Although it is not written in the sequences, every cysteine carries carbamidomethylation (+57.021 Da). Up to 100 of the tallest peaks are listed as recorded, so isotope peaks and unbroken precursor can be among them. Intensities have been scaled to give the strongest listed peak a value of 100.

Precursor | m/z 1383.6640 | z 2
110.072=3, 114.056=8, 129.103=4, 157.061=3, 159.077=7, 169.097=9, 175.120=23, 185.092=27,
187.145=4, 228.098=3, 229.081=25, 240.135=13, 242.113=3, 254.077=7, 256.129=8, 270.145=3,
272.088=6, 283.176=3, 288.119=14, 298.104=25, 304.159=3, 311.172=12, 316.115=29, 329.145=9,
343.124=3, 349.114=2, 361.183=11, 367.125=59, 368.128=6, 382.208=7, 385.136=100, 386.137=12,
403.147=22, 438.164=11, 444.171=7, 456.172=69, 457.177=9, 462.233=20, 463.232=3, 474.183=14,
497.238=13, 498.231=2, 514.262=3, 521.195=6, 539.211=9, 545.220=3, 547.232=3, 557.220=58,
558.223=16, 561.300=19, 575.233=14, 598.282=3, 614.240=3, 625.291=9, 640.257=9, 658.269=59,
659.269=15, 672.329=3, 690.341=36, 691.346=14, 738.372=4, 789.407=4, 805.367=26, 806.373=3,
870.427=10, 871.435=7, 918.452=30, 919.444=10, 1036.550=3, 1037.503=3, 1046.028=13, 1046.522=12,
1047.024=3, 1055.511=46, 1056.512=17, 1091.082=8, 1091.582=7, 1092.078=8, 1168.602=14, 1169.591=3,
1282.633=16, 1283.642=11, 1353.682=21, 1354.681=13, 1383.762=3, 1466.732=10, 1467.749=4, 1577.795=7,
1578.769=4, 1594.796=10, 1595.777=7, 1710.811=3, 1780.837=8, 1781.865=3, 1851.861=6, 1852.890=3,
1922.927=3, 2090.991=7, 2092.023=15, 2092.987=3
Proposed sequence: (ac)-ADSSATTPAAAADQLANLHLDEVTGER
Probability correct: 99%
Also possible: -
Formula: C114H184N34O46; Calculated monoisotopic mass: 2765.3104 Da; Precursor mass error: +1.1 ppm; Share of listed intensity explained: 74%; Bonds covered: 22 of 26; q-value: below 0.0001; Observed mass: 2765.313 Da
Peak identities: Imm-H = 110.072, b1 = 114.056, internal-SA = 159.077, internal-PA = 169.097, y1 = 175.120, b2 = 229.081, internal-PAA = 240.135, internal-TPA = 270.145, a3 = 288.119, b3-18 = 298.104, y2 = 304.159, internal-PAAA = 311.172, b3 = 316.115, internal-AAAD = 329.145, y3 = 361.183, internal-PAAAA = 382.208, b4-18 = 385.136, b4-18 isotope = 386.137, b4 = 403.147, b5-18 = 456.172, b5-18 isotope = 457.177, y4 = 462.233, y4 isotope = 463.232, b5 = 474.183, internal-PAAAAD = 497.238, a6 = 547.232, b6-18 = 557.220, b6-18 isotope = 558.223, y5 = 561.300, b6 = 575.233, b7-18 = 658.269, b7-18 isotope = 659.269, y6-18 = 672.329, y6 = 690.341, y6 isotope = 691.346, y14-17(2+) = 789.407, y7 = 805.367, y7 isotope = 806.373, y8 = 918.452, y9-18 = 1037.503, y20(2+) = 1046.028, y20(2+) isotope = 1046.522, y20(2+) 2nd isotope = 1047.024, y9 = 1055.511, y9 isotope = 1056.512, y10 = 1168.602, y11 = 1282.633, y11 isotope = 1283.642, y12 = 1353.682, y12 isotope = 1354.681, y13 = 1466.732, y14-17 = 1577.795, y14 = 1594.796, y18 = 1922.927

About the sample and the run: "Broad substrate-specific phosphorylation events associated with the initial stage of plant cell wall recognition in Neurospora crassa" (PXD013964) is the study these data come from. Sample source (organism): Neurospora crassa. Experimental condition: strain: FGSC 2489; genotype: wild type; medium: Vogel's salts, pre-grown on 2% sucrose; treatment: D-galacturonic acid + L-rhamnose; dose: 1 mM each; time: 2 minute. The proteins had been digested by trypsin. Instrument of acquisition: Q Exactive.